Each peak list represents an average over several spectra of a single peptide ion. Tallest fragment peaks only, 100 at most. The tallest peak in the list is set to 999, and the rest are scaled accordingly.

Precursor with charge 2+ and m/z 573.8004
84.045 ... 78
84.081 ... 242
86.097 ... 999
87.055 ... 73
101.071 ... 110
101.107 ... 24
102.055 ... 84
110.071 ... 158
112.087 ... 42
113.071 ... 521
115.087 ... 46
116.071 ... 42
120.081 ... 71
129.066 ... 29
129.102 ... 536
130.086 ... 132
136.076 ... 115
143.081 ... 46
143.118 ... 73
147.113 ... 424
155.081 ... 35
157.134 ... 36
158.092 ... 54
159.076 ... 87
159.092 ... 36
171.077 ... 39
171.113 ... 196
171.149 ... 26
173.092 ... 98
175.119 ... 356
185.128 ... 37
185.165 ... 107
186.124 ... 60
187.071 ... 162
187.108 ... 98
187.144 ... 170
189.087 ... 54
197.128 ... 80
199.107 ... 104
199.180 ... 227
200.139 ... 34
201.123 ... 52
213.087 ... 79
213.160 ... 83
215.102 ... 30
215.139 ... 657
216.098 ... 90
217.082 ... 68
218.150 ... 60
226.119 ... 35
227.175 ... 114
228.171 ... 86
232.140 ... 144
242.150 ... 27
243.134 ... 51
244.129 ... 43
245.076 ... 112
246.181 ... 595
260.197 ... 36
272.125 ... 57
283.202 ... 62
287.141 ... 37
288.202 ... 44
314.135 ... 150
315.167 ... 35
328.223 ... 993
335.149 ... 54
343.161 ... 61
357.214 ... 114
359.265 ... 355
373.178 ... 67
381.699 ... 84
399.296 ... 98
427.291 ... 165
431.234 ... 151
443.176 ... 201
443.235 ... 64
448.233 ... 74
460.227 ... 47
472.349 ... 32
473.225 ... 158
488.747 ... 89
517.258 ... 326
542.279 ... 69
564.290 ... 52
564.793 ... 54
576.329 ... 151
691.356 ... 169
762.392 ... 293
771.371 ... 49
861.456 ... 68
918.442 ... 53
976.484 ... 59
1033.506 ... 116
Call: IGDVADKIC[Carbamidomethyl]R (99%)
Mods: carbamidomethylation on C9 | Explained intensity: 30% | Cleavages seen: 9 of 9 | Protein: Phosphate-specific transport system accessory protein PhoU (phoU, P0A9K7)
Peak labels: 86.097: immonium L/I | 175.119: y1 | 517.258: y9^2+ | 762.392: y6 | 84.081: immonium K-NH3 | 171.113: b2 | 691.356: y5 | 431.234: y7^2+ | 576.329: y4 | 1033.506: y9 | 357.214: DKI internal | 488.747: y8^2+ | 381.699: y6^2+ | 448.233: y3 | 143.118: a2 | 861.456: y7 | 343.161: GDVA internal | 976.484: y8 | 272.125: GDV internal | 335.149: y2 | 158.092: y1-NH3 | 564.793: prec-H2O^2+ | 112.087: immonium R-NH3 | 315.167: ADK internal | 101.107: immonium K

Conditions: Sampled organism(s): Escherichia coli. Fragmented by HCD.